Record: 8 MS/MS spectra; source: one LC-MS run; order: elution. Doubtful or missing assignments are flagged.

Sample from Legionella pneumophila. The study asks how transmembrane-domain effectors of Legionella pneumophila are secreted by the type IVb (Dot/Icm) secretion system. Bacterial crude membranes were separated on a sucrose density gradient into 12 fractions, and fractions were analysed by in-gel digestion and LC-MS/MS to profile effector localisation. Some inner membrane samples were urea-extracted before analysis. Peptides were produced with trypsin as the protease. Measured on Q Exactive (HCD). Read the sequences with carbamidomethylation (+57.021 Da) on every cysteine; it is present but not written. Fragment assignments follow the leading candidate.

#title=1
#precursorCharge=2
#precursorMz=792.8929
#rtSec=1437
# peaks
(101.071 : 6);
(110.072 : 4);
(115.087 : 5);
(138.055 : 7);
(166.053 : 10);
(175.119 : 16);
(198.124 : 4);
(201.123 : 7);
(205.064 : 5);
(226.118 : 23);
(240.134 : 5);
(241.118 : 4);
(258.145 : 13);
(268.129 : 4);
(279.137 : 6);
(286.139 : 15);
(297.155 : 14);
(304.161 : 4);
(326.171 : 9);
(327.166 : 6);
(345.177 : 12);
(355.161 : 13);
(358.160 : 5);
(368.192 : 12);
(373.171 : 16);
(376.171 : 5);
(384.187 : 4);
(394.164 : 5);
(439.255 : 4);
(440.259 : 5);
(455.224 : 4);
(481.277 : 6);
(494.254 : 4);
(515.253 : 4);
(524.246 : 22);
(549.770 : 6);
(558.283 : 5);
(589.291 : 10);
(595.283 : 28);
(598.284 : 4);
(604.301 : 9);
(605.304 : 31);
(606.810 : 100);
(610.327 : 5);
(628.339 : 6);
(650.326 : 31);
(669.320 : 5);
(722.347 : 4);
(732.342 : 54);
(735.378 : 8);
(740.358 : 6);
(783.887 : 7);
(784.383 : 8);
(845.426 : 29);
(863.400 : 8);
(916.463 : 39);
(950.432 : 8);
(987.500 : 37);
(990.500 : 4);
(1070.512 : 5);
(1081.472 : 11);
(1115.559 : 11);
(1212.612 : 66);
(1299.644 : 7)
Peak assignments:
y1 175.119
y2 304.161
y4 524.246
y5 595.283
y6 732.342
y7 845.426
y8 916.463
y9 987.500
y9^2 494.254
y10 1115.559
y10^2 558.283
y11 1212.612
y11^2 606.810
y12 1299.644
y12^2 650.326
y14^2 735.378
b3 286.139
b4 373.171
b6 598.284
b7 669.320
b8 740.358
b10 990.500
y10-17^2 549.770
b3-18 268.129
b4-18 355.161
b8-18 722.347
a3 258.145
a4 345.177
precursor-18^2 783.887
precursor-17^2 784.383
internal-PQ-28 198.124
internal-LS 201.123
internal-PQ 226.118
internal-PQA 297.155
internal-PQAA 368.192
internal-SPQA 384.187
internal-PQAAI 481.277
immonium Q 101.071
immonium H 110.072
Best match: N(deam)GLSPQAAIHAGYER
Posterior probability: 0.99
Alternatives: none in contention

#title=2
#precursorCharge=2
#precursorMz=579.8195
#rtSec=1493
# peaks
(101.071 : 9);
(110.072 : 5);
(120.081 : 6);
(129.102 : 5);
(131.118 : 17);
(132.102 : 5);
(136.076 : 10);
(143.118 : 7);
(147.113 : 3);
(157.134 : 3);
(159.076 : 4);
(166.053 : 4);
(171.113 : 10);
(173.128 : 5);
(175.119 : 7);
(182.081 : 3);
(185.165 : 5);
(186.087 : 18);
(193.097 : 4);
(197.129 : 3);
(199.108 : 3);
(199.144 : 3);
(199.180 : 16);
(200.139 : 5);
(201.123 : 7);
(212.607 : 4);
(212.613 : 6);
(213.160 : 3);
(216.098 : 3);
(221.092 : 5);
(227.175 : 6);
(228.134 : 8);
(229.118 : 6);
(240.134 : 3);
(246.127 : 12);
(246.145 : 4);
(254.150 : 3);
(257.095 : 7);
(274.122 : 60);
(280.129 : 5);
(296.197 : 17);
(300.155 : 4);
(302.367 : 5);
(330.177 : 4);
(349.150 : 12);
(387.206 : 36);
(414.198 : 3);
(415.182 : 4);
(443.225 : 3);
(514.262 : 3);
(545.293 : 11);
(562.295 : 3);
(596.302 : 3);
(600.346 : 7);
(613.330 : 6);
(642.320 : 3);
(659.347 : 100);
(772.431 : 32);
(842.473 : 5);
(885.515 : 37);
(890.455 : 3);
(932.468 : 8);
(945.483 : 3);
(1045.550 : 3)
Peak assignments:
y1 175.119
y5 562.295
y6 659.347
y6^2 330.177
y7 772.431
y8 885.515
y9 1045.550
b2 274.122
b3 387.206
y6-17 642.320
a2 246.127
internal-AS 159.076
internal-IL-28 199.180
internal-SQ 216.098
internal-IL 227.175
immonium Q 101.071
Best match: LCILPASQTR
Posterior probability: 0.99
Alternatives: none in contention

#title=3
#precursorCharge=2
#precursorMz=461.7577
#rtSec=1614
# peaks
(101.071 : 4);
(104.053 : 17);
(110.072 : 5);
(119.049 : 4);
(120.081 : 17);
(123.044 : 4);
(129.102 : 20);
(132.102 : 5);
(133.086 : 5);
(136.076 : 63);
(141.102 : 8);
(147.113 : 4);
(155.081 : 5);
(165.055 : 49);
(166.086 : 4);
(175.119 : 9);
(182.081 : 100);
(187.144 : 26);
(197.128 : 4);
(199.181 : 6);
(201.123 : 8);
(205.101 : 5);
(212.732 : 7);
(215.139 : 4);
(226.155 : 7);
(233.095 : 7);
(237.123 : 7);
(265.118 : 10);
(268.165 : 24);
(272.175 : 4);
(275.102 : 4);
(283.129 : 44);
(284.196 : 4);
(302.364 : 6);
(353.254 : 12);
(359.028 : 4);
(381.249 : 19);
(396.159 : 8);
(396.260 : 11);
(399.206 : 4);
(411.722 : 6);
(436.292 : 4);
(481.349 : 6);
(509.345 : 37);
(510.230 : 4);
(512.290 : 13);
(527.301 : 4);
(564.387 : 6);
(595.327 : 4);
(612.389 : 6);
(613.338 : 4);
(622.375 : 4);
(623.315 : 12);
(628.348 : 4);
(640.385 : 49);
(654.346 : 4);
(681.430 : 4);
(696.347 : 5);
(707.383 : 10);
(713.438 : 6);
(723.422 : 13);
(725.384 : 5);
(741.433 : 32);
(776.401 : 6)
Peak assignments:
y1 182.081
y2 283.129
b2 226.155
b4 396.260
b5 509.345
b6 640.385
b7 741.433
y2-18 265.118
y3-18 396.159
y7-18 776.401
b6-18 622.375
b7-18 723.422
a5 481.349
a6 612.389
a7 713.438
internal-PG 155.081
internal-MT-28 205.101
internal-MT 233.095
internal-PGL 268.165
internal-GLI 284.196
internal-PGLI 381.249
internal-PGLIM 512.290
internal-PGLIMT 613.338
immonium M 104.053
immonium Y 136.076
Best match: KPGLIMTY
Posterior probability: 0.99
Alternatives: none in contention

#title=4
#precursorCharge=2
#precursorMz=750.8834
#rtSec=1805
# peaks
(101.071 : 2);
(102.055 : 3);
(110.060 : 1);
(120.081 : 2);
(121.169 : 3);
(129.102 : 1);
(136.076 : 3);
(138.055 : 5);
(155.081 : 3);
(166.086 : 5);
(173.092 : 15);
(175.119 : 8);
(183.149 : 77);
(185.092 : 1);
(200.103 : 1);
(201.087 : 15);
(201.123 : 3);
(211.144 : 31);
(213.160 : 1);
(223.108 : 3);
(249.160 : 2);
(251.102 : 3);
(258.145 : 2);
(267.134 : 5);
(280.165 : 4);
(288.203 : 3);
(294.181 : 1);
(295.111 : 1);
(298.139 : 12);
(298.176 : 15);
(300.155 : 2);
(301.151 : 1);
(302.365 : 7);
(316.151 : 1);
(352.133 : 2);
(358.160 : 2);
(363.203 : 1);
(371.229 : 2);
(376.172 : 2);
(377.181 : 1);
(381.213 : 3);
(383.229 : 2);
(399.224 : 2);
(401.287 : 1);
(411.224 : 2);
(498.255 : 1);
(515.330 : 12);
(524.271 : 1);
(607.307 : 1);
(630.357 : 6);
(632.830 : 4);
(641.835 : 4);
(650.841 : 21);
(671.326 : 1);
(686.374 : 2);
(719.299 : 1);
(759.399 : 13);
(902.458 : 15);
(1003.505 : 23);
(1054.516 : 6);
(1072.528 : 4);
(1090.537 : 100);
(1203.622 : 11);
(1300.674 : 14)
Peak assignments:
y1 175.119
y2 288.203
y3 401.287
y4 515.330
y5 630.357
y6 759.399
y7 902.458
y8 1003.505
y9 1090.537
y10 1203.622
y11 1300.674
y11^2 650.841
b2 201.087
b3 298.139
b4 411.224
b5 498.255
y9-18 1072.528
y11-18^2 641.835
a2 173.092
a4 383.229
internal-PI-28 183.149
internal-IS 201.123
internal-PI 211.144
internal-PIS-18 280.165
internal-PIS 298.176
internal-PIST 399.224
internal-PISTE(me)E 671.326
immonium E 102.055
Best match: AEPISTE(me)EDNLIR
Posterior probability: 0.90
Alternatives: none in contention

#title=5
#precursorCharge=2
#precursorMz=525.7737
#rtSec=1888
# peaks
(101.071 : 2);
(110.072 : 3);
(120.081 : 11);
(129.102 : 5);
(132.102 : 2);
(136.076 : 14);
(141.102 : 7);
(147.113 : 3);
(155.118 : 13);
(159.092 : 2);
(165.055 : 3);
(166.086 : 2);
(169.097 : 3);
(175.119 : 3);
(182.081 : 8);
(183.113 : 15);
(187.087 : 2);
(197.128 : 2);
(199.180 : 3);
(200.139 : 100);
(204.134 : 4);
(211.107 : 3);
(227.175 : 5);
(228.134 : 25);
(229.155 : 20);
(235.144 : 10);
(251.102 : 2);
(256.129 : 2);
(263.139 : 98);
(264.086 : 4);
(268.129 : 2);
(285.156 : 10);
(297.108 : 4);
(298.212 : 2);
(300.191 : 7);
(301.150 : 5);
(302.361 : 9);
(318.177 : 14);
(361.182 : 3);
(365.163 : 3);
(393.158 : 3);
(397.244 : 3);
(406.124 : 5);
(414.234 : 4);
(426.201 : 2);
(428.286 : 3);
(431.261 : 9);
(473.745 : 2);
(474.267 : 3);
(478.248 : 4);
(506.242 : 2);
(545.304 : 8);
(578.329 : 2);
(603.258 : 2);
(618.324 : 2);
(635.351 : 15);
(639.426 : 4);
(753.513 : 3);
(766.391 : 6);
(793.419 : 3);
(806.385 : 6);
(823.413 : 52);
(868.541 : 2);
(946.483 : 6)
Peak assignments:
y1 147.113
y2 204.134
y3 318.177
y4 431.261
y5 578.329
y6 635.351
y7 766.391
y8 823.413
b2 228.134
b3 285.156
y1-18 129.102
y3-17 301.150
y4-17 414.234
y6-17 618.324
y8-17 806.385
b2-17 211.107
b3-17 268.129
b6-17 603.258
a2 200.139
internal-GMGF 393.158
immonium F 120.081
Best match: NIGMGFLNGK
Posterior probability: 0.99
Alternatives: none in contention

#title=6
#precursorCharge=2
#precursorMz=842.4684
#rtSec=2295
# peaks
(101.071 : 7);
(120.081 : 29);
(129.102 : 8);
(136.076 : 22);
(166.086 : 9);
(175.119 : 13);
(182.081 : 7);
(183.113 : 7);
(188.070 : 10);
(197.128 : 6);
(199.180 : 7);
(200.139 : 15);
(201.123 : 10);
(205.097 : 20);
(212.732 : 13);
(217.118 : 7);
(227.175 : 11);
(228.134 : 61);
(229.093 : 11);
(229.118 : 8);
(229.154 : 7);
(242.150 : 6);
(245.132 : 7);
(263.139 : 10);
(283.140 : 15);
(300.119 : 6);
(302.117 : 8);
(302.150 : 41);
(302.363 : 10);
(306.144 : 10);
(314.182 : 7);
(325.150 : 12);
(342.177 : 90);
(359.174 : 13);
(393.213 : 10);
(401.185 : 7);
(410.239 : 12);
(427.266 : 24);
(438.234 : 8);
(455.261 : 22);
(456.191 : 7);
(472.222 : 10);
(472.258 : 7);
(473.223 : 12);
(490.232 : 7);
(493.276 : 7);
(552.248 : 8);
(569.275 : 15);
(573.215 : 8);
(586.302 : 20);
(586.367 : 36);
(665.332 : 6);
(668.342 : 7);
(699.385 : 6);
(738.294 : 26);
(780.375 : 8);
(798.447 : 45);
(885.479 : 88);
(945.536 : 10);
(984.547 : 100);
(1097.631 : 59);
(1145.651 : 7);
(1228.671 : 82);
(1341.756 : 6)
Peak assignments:
y1 175.119
y6 586.367
y10 984.547
y11 1097.631
y12 1228.671
y13 1341.756
b2 228.134
b3 342.177
b4 455.261
b5 586.302
b6 699.385
b7 798.447
b8 885.479
b3-17 325.150
b4-17 438.234
b5-17 569.275
a2 200.139
a3 314.182
a4 427.266
internal-NN 229.093
internal-IM 245.132
internal-SPD 300.119
internal-NIM 359.174
internal-NIMI 472.258
Best match: LNNIMIVSPDVGGVVR selected as M+1
Posterior probability: 0.99
Alternatives: none in contention

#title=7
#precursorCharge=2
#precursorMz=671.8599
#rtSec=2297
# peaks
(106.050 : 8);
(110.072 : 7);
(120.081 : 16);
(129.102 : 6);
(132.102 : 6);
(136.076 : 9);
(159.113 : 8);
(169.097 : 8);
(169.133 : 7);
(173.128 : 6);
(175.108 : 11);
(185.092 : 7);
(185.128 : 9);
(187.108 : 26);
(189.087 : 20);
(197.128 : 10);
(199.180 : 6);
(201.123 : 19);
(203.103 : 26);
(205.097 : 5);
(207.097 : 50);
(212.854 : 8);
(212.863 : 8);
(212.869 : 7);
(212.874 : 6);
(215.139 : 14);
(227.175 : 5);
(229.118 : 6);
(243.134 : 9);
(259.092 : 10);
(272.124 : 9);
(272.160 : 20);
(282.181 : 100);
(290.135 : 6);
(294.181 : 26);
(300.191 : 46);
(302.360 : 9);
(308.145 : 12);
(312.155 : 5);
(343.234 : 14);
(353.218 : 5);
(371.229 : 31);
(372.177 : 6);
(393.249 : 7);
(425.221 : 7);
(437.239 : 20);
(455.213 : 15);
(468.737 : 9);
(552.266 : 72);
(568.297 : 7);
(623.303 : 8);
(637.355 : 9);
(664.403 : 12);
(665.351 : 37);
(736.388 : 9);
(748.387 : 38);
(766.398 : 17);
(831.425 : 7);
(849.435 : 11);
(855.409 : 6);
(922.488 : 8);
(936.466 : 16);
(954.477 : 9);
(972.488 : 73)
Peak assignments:
y1 106.050
y2 207.097
y3 308.145
y9 972.488
b2 187.108
b3 300.191
b4 371.229
b7 664.403
b9 922.488
y2-18 189.087
y3-18 290.135
y9-18 954.477
b2-18 169.097
b3-18 282.181
b4-18 353.218
a2 159.113
a4 343.234
internal-PV-28 169.133
internal-SI-28 173.128
internal-TT-28 175.108
internal-TT-18 185.092
internal-IA 185.128
internal-PV 197.128
internal-SI 201.123
internal-TT 203.103
internal-IT 215.139
internal-DI 229.118
internal-VE(me) 243.134
internal-E(me)D 259.092
internal-SIA 272.160
internal-PPV 294.181
internal-E(me)DI 372.177
internal-PPVE(me) 437.239
internal-PVE(me)D 455.213
internal-PPVE(me)D 552.266
internal-PVE(me)DI 568.297
internal-PPVE(me)DI 665.351
Best match: VSIAPPVE(me)DITTS
Posterior probability: 0.80
Alternatives: VSIAPPVED(me)ITTS (0.10)
These differ only in where the modification sits.

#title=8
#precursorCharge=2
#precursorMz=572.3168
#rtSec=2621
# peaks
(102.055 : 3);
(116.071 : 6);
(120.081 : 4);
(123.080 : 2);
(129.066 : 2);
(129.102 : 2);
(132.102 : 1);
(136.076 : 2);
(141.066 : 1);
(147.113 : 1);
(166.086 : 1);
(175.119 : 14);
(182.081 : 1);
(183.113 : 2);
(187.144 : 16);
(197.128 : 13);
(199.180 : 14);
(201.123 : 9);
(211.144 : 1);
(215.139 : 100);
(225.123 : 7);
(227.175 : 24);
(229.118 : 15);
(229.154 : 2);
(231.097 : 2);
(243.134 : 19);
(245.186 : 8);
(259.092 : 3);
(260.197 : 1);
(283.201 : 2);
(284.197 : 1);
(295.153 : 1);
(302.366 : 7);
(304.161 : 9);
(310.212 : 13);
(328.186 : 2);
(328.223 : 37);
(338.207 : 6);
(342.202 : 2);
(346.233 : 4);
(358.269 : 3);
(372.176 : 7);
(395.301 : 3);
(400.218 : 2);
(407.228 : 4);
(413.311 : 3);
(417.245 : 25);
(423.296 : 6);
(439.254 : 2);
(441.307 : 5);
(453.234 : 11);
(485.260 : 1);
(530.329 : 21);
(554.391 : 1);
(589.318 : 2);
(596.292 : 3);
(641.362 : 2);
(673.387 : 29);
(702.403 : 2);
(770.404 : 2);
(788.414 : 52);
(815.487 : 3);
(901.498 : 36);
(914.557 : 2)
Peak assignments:
y1 175.119
y2 304.161
y3 417.245
y4 530.329
y5 673.387
y6 788.414
y7 901.498
b2 243.134
y3-17 400.218
y6-18 770.404
b2-18 225.123
b3-18 338.207
b4-18 453.234
b5-18 596.292
a1 102.055
a2 215.139
a3 328.223
internal-LL-28 199.180
internal-LD-28 201.123
internal-LL 227.175
internal-LD 229.118
internal-DE(me)-28 231.097
internal-DE(me) 259.092
internal-LLD 342.202
internal-LDE(me) 372.176
internal-LLDE(me) 485.260
Best match: ELLDE(me)ILER
Posterior probability: 0.90
Alternatives: none in contention